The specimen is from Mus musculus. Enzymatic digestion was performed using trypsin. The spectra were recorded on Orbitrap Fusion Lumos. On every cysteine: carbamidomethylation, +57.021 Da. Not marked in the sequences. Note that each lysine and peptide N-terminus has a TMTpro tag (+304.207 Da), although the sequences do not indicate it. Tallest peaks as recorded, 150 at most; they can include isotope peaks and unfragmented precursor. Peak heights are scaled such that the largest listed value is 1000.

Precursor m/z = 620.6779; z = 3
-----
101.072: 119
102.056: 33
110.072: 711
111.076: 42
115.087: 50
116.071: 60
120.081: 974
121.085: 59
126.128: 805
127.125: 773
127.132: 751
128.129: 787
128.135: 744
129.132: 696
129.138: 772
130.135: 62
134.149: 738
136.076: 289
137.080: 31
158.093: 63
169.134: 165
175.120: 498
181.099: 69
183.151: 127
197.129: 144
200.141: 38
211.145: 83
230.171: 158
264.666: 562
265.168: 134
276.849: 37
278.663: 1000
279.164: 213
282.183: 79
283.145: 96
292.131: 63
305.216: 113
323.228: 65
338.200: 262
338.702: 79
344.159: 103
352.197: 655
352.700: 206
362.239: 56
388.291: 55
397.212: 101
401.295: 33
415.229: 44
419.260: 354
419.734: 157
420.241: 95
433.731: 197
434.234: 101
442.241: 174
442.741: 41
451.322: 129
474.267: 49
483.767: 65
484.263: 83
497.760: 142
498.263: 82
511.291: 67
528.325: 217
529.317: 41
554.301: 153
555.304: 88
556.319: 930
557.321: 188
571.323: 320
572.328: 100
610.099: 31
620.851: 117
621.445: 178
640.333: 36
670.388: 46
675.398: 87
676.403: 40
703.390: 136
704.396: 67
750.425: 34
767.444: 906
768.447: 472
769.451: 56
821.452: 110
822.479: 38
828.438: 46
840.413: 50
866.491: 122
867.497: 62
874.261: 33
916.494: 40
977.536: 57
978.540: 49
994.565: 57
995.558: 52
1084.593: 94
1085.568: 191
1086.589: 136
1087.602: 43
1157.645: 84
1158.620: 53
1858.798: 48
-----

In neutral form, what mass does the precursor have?
1859.012 Da, found by subtracting 1.00728 from the m/z and multiplying the difference by 3.

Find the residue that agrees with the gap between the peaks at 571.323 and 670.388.
The interval measures 99.065 and matches valine (V), residue mass 99.068.

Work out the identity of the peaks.
175.12 [y1], 181.10 [y3(2+)], 474.27 [y4], 571.32 [y5], 670.39 [y6], 767.44 [y7], 994.57 [y9], 1157.65 [y10], 362.24 [b1], 419.26 [b2], 556.32 [b3], 278.66 [b3(2+)], 703.39 [b4], 352.20 [b4(2+)], 433.73 [b5(2+)], 497.76 [b6(2+)], 750.43 [b11(2+)], 158.09 [y1-NH3], 344.16 [y3-NH3], 554.30 [y5-NH3], 977.54 [y9-NH3], 528.33 [a3], 675.40 [a4], 169.13 [int VP-CO], 183.15 [int PL-CO], 197.13 [int VP], 211.15 [int PL], 282.18 [int PLA], 292.13 [int YQ], 397.21 [int PLAD], 101.07 [Imm-Q], 110.07 [Imm-H], 120.08 [Imm-F], 136.08 [Imm-Y], 305.22 [whole tag], 126.13 [reporter ion], 127.13 [reporter ion], 127.13 [reporter ion], 128.13 [reporter ion], 128.14 [reporter ion], 129.13 [reporter ion], 129.14 [reporter ion], 130.14 [reporter ion], 134.15 [reporter ion], 111.08 [Imm-H+i], 121.09 [Imm-F+i], 137.08 [Imm-Y+i], 279.16 [b3(2+)+i], 352.70 [b4(2+)+i], 434.23 [b5(2+)+i], 498.26 [b6(2+)+i], 555.30 [y5-NH3+i], 557.32 [b3+i], 572.33 [y5+i], 676.40 [a4+i], 704.40 [b4+i], 768.45 [y7+i], 769.45 [y7+2i], 978.54 [y9-NH3+i]

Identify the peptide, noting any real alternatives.
GGHFYQVPVPLADR, 99%

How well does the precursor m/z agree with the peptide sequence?
We calculate m/z 620.6744, so the error is +5.6 ppm.

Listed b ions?
b1, b2, b3, b4, b5, b6 and b11.